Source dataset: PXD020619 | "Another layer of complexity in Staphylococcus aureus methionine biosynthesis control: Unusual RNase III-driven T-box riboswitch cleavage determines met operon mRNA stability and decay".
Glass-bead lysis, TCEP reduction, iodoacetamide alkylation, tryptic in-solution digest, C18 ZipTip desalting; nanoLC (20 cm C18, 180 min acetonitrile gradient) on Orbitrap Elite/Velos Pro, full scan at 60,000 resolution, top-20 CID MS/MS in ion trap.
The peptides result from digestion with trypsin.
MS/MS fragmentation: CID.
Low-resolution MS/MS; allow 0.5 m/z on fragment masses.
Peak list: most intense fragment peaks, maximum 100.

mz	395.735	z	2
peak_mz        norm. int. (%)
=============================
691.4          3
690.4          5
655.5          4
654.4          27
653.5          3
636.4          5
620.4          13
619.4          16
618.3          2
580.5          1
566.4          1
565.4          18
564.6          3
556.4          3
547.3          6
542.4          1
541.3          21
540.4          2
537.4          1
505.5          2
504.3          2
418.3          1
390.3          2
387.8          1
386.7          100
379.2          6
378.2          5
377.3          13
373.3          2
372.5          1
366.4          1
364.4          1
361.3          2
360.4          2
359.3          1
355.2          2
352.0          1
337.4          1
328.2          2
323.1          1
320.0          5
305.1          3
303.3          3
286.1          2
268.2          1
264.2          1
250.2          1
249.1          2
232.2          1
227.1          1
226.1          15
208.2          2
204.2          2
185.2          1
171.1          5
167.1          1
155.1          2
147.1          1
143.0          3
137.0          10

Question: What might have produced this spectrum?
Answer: K[Label:13C(6)15N(2)]IGEEAK[Label:13C(6)15N(2)]
Match probability: 0.99
Alternatives: -

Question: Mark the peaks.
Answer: 386.7: parent-H2O++; 654.4: y6; 541.3: y5; 565.4: b5; 619.4: b6-NH3; 226.1: y2; 547.3: b5-H2O; 655.5: y6 isotope; 618.3: b6-H2O; 208.2: y2-H2O; 566.4: b5 isotope; 542.4: y5 isotope

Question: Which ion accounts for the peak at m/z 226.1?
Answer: Identity of m/z 226.1: y2 - the last 2 residues (AK), charge 1+.

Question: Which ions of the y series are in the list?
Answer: y2, y5 and y6.

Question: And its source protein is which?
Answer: Ribosome-recycling factor (frr, A6QGF9), residues 118 to 124.

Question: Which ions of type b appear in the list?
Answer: b5.